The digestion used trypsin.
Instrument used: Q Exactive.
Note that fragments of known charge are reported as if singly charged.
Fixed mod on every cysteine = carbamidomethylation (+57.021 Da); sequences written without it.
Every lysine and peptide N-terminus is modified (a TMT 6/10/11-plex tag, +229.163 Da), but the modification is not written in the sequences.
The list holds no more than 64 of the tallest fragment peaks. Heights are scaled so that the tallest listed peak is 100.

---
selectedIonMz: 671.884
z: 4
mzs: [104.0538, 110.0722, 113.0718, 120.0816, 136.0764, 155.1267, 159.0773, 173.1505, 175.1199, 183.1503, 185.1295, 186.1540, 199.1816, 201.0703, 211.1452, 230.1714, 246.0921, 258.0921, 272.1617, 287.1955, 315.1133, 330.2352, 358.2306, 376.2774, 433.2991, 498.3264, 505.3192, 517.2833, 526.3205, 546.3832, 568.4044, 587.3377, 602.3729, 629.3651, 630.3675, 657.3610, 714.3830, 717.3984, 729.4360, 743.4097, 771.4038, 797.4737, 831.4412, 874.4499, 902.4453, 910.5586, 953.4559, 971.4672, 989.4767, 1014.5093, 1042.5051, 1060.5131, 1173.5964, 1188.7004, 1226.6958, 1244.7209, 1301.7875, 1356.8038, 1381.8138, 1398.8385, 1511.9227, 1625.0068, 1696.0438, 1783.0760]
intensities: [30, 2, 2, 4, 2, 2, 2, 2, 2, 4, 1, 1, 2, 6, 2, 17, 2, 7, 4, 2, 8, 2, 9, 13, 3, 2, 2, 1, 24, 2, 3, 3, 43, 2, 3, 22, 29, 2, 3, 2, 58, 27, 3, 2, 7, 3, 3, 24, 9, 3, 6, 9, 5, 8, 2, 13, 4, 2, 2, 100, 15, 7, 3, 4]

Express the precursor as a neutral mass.
2683.507 Da [(m/z − 1.00728) × 4].

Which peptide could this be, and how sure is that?
GAPAMGGMSALIPIKNDPEK - 99%

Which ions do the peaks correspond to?
  104.0538 imm(M)
  159.0773 int SA
  183.1503 int IP-CO
  185.1295 int AL
  211.1452 int IP
  230.1714 whole tag
  246.0921 int MGG
  272.1617 int SAL
  287.1955 b1
  330.2352 a2
  358.2306 b2
  376.2774 y1
  498.3264 a4
  505.3192 y2
  526.3205 b4
  568.4044 int PIK
  587.3377 int KND
  602.3729 y3
  629.3651 a5
  657.3610 b5
  714.3830 b6
  717.3984 y4
  743.4097 a7
  771.4038 b7
  797.4737 int PIKND
  831.4412 y5
  874.4499 a8
  902.4453 b8
  971.4672 b9-H2O
  989.4767 b9
  1042.5051 b10-H2O
  1060.5131 b10
  1173.5964 b11
  1188.7004 y6
  1301.7875 y7
  1381.8138 y8-NH3
  1398.8385 y8
  1511.9227 y9
  1625.0068 y10
  1696.0438 y11
  1783.0760 y12

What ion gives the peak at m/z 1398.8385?
The ion at m/z 1398.8385 is y8, corresponding to the last 8 residues (PIKNDPEK), charge 1+.

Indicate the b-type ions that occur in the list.
b1, b2, b4, b5, b6, b7, b8, b9, b10 and b11.

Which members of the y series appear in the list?
y1, y2, y3, y4, y5, y6, y7, y8, y9, y10, y11 and y12.

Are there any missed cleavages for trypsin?
missed=1; after K15.